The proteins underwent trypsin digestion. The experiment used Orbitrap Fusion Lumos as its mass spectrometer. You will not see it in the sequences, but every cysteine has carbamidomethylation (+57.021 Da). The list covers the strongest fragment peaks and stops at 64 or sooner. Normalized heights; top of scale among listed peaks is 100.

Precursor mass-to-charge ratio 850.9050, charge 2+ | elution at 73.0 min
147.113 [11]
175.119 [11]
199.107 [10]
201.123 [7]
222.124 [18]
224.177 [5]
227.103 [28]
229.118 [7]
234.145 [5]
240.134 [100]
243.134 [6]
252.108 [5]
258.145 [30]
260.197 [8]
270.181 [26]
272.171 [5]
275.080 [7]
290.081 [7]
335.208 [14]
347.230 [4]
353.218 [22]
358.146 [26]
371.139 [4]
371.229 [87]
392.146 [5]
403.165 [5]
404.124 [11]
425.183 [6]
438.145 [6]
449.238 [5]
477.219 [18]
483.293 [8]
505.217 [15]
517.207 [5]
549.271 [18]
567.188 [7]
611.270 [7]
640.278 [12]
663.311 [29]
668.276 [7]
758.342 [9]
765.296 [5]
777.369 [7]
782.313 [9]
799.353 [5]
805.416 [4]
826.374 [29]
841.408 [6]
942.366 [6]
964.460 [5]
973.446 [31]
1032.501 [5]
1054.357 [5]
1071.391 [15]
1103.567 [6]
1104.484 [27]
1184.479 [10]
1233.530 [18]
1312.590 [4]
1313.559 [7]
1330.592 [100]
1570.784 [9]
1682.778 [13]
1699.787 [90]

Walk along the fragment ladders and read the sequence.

Precursor m/z 850.9050, charge 2+, neutral mass 1699.795 Da.

y series read C-terminus first; origin at water plus a proton (19.018):
y1 147.113: +128.095 = K
y2 260.197: +113.084 = L/I
y4 549.271: +289.074 = a mass that would fit C(+57.02) + E
y5 663.311: +114.040 = N
y6 826.374: +163.063 = Y
y7 973.446: +147.072 = F
y8 1104.484: +131.038 = M
y9 1233.530: +129.046 = E
y10 1330.592: +97.062 = P
From the last y ion to the whole peptide (MH+): 370.21 = an unassigned stretch

b-ion series, N-terminus onward, starting at 1.007 (a proton):
b2 258.145: +257.138 = a mass that would fit E + K, or R + T
b3 371.229: +113.084 = L/I

Combined: (257.138 Da)LPEMFYN(289.074 Da)LK. These steps give only the mass of each gap. Any L could be I.

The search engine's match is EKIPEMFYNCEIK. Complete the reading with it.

257.138 Da is EK, whose residues add up to 257.138.
289.074 Da is C(cam)E, whose residues add up to 289.073.
Calculated mass 1699.795 Da; observed 1699.795 Da.

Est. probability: 99%
Annotation:
147.113 → y1
260.197 → y2
549.271 → y4
663.311 → y5
826.374 → y6
973.446 → y7
1104.484 → y8
1233.530 → y9
1330.592 → y10
258.145 → b2
371.229 → b3
1313.559 → y10-NH3
240.134 → b2-H2O
353.218 → b3-H2O
199.107 → internal PE-CO
227.103 → internal PE
243.134 → internal EI
275.080 → internal NC
290.081 → internal CE
358.146 → internal PEM
403.165 → internal CEI
404.124 → internal NCE
425.183 → internal FYN
438.145 → internal YNC
517.207 → internal NCEI
567.188 → internal YNCE
668.276 → internal PEMFY
782.313 → internal PEMFYN